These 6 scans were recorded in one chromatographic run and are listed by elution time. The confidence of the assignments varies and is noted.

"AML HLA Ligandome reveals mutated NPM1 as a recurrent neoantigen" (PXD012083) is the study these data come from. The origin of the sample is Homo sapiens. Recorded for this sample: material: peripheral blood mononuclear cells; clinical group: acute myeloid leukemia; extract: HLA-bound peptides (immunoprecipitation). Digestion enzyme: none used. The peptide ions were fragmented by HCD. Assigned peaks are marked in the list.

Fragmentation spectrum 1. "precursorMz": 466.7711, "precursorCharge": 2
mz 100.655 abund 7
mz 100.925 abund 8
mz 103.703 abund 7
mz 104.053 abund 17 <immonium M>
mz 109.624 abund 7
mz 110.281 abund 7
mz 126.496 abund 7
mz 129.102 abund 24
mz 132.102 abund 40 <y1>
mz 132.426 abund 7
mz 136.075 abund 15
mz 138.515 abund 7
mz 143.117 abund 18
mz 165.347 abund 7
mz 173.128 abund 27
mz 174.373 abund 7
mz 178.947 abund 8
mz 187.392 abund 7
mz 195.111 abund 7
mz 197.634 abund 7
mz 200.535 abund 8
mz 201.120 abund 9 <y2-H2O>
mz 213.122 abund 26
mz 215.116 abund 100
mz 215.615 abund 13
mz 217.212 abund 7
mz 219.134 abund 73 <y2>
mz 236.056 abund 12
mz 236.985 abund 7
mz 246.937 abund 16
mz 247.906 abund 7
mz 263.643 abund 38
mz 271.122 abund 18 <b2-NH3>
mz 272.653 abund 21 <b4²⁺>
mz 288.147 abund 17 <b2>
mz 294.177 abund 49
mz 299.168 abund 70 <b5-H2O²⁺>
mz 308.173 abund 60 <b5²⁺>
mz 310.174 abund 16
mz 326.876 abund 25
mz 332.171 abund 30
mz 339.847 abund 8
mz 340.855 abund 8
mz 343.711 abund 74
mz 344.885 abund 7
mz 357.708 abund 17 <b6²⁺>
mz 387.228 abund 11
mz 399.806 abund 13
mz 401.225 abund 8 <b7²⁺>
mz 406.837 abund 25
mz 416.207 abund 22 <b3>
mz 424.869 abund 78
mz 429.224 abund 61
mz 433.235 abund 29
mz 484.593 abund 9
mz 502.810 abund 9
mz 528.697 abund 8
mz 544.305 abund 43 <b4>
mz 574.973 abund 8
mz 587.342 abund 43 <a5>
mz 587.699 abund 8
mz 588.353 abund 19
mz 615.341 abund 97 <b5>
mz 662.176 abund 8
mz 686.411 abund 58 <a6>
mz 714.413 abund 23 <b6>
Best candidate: MRQKAVSL (high)
Modified residues: none; Elemental formula: C39H73N13O11S; Calculated monoisotopic mass: 931.5273 Da; Error: +0.3 ppm; Stretches of unproven order: M1-R2

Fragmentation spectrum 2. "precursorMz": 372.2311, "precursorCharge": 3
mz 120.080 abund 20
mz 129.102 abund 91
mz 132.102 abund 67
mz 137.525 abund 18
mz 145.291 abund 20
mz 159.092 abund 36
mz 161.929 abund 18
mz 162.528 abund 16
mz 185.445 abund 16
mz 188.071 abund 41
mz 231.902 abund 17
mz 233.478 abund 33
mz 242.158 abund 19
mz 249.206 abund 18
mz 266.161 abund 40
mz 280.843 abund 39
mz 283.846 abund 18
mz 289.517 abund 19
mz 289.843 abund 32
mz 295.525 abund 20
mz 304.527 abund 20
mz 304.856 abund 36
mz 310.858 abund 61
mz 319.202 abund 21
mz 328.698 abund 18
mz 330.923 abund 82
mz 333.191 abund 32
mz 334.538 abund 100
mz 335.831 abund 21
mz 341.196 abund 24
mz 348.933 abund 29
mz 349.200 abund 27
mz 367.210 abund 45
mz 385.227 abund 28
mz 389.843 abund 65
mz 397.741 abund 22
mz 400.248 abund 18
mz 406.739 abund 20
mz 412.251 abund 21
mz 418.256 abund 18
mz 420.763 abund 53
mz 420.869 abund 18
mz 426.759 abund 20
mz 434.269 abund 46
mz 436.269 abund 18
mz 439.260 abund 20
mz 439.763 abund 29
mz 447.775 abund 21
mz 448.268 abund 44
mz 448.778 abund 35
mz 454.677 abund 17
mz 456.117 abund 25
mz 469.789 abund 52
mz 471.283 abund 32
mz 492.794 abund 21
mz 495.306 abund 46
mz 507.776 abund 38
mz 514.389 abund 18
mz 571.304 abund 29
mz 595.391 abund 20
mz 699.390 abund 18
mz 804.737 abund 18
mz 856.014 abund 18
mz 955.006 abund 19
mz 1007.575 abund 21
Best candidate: unassigned

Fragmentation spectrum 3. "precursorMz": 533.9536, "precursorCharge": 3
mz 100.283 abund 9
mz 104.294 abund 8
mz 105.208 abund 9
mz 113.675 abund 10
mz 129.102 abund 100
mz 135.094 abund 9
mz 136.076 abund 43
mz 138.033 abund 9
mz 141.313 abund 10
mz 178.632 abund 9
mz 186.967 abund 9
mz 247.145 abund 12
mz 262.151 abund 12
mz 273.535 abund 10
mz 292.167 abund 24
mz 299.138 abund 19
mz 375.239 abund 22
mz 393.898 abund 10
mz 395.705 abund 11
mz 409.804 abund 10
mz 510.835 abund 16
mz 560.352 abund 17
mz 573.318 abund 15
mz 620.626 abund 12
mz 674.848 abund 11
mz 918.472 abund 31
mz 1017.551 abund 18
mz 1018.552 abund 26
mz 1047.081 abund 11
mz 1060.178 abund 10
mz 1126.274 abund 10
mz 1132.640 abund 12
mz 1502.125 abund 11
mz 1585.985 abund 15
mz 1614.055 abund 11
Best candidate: no peptide assigned

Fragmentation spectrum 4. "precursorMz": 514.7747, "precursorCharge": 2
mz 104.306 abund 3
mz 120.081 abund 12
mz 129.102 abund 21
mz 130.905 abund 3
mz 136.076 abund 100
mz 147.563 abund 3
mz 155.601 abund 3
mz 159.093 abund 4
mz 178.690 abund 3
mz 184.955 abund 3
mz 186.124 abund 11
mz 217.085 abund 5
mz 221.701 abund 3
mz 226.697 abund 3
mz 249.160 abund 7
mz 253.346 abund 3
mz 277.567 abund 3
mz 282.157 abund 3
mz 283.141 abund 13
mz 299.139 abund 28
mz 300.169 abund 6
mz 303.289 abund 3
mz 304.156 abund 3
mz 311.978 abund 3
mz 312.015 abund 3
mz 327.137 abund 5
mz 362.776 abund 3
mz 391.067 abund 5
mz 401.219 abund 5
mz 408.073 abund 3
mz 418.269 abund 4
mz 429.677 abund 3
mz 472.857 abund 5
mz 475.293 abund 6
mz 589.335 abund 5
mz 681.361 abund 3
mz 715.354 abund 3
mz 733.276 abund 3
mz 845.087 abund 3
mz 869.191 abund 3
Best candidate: none found

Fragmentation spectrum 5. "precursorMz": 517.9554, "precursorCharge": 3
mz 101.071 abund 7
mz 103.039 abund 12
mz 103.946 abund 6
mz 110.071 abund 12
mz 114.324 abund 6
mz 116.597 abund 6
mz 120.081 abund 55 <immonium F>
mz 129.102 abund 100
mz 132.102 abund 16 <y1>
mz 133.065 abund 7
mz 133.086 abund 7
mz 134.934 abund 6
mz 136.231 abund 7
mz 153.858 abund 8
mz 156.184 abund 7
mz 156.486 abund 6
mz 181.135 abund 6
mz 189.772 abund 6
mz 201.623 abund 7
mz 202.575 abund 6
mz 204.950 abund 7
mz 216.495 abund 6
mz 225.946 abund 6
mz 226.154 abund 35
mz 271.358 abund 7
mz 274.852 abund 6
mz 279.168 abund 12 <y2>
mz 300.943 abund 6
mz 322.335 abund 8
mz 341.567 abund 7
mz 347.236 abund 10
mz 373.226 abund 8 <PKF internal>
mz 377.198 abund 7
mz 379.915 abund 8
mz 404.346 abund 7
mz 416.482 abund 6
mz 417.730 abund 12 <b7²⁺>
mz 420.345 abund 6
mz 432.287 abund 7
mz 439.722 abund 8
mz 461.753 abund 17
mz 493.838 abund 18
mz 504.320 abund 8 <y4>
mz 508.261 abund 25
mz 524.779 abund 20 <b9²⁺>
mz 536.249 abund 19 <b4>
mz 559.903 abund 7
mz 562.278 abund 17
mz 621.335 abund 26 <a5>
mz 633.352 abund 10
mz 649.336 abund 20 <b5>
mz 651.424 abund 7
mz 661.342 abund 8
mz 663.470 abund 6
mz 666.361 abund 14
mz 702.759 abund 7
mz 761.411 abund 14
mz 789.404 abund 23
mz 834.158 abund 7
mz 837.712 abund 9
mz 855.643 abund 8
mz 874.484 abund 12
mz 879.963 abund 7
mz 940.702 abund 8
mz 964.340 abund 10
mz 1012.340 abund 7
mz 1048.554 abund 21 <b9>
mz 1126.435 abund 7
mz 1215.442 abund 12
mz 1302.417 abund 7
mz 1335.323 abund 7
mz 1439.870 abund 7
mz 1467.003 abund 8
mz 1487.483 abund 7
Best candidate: RYESLKGVDPKFL (high)
Modified residues: none; Elemental formula: C72H114N18O20; Calculated monoisotopic mass: 1550.8457 Da; Error: -0.8 ppm; Stretches of unproven order: R1-S4, K6-G7, V8-D9, P10-K11

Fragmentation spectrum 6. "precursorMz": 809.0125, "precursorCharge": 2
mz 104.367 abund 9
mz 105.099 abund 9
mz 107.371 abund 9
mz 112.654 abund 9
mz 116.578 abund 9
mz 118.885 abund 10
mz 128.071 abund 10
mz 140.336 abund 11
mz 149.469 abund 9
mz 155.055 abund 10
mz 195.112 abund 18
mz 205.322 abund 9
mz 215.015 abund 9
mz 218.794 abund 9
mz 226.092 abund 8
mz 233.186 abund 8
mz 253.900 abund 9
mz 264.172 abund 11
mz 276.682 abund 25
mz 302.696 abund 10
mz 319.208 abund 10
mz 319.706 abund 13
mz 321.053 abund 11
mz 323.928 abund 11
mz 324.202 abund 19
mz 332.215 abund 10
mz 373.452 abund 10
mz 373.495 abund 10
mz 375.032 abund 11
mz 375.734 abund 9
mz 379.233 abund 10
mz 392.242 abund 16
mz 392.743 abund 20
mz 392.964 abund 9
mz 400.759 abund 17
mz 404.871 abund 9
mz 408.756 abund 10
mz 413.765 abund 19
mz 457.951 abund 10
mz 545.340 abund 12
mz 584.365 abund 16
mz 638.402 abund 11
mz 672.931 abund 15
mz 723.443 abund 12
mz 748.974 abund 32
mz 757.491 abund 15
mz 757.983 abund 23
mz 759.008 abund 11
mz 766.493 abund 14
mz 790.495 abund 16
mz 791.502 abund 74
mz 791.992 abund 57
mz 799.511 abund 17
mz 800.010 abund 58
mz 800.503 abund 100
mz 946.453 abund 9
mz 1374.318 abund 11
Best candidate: unassigned